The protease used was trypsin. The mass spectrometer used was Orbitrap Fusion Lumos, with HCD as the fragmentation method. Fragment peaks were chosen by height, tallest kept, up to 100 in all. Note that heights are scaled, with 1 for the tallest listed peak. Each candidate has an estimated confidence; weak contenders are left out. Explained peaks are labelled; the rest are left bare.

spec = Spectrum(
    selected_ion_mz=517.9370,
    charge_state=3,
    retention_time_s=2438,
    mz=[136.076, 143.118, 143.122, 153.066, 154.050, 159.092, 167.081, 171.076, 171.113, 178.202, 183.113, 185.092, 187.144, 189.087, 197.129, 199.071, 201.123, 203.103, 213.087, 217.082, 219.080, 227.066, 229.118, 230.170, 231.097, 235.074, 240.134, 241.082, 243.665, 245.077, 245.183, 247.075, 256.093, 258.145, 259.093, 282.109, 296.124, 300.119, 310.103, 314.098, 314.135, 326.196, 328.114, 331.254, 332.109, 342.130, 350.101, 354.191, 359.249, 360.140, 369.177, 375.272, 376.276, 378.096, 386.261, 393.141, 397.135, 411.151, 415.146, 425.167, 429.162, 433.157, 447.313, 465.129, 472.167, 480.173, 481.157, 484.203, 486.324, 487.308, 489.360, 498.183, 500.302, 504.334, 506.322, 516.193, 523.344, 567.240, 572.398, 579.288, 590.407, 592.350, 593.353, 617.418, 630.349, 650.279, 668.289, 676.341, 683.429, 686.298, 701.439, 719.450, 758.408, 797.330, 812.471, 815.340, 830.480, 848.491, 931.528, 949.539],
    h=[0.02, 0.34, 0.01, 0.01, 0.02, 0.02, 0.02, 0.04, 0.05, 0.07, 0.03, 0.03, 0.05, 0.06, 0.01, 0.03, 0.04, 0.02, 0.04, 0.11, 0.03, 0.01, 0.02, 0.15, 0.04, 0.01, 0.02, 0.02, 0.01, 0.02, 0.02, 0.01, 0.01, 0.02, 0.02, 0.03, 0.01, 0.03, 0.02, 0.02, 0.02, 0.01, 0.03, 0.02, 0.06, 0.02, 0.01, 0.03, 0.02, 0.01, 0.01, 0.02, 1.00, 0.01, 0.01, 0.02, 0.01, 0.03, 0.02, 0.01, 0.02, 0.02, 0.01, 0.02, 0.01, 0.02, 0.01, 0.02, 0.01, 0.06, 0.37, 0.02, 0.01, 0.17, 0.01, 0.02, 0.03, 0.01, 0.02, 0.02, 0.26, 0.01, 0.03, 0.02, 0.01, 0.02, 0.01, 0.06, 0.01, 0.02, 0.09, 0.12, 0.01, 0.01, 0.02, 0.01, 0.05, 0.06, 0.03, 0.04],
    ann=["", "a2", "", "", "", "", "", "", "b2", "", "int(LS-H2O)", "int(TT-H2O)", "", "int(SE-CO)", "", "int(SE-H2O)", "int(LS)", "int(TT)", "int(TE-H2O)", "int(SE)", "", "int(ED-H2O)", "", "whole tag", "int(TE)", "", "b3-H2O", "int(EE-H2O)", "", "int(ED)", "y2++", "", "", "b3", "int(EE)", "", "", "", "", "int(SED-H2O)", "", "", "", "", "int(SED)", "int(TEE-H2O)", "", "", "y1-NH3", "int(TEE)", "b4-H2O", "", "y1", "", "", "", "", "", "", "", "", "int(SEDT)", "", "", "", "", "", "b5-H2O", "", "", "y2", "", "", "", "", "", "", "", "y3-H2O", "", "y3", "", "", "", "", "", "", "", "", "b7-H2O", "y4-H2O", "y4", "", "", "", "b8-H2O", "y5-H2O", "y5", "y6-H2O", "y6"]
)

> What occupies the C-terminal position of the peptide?
Lysine, symbol K.

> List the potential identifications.
GLSEDTTEETLK(+229.16) - 0.99

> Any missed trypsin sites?
The peptide contains none.

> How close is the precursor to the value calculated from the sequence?
+0.9 ppm, based on a calculated m/z of 517.9366.

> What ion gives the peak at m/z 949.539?
At m/z 949.539: y6, corresponding to the last 6 residues (TEETLK), charge 1+.

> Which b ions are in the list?
b2 and b3.